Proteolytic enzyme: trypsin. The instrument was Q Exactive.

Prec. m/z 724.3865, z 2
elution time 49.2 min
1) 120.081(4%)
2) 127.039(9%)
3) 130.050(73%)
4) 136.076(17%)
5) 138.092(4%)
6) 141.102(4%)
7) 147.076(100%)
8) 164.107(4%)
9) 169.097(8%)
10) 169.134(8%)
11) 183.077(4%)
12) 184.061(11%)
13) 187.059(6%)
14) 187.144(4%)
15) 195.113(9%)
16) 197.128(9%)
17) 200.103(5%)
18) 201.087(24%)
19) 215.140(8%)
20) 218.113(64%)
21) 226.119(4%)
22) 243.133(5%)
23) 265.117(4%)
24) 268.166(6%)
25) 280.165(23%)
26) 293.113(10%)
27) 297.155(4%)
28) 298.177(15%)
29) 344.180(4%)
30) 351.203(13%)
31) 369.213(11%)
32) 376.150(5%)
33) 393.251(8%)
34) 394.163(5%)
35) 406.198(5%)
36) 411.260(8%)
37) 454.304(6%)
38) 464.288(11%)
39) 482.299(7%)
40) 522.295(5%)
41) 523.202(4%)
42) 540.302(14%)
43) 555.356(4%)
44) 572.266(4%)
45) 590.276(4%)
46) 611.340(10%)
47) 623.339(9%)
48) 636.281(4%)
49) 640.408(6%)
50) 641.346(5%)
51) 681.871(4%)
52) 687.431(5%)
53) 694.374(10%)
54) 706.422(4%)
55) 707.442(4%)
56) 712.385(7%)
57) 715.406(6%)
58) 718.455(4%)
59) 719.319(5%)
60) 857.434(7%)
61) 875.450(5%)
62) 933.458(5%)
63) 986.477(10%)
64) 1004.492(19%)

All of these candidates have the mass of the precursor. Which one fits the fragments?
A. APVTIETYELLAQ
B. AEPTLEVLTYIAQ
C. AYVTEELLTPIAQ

A, APVTIETYELLAQ. Ion types: b and y; matched: 10 for A, 3 for B and 2 for C.

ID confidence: 0.99
Assigned peaks: 147.076: y1 | 218.113: y2 | 169.097: b2 | 268.166: b3 | 369.213: b4 | 482.299: b5 | 611.340: b6 | 712.385: b7 | 875.450: b8 | 1004.492: b9 | 130.050: y1-17 | 200.103: y2-18 | 201.087: y2-17 | 351.203: b4-18 | 464.288: b5-18 | 694.374: b7-18 | 857.434: b8-18 | 986.477: b9-18 | 141.102: a2 | 454.304: a5 | 169.134: PV-28 internal | 187.144: TI-28 internal | 197.128: PV internal | 215.140: TI internal | 243.133: IE internal | 265.117: TY internal | 280.165: PVT-18 internal | 293.113: YE internal | 298.177: PVT internal | 344.180: TIE internal | 376.150: ETY-18 internal | 394.163: ETY internal | 406.198: YEL internal | 411.260: PVTI internal | 523.202: ETYE internal | 540.302: PVTIE internal | 641.346: PVTIET internal | 136.076: Imm-Y